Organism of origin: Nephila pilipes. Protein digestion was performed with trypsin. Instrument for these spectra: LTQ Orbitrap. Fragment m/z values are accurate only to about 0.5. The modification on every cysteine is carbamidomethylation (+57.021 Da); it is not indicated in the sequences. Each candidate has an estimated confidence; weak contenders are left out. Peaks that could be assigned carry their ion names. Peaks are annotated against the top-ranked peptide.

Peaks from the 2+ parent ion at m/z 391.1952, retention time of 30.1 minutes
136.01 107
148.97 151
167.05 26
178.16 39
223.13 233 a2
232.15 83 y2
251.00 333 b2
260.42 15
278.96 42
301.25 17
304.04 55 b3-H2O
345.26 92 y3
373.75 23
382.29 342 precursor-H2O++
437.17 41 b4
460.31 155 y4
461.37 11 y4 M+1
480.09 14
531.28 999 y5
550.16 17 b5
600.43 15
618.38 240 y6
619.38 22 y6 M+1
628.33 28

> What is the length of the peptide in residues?
It contains 7 residues.

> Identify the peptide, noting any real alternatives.
YSADLGR
Match probability: 0.99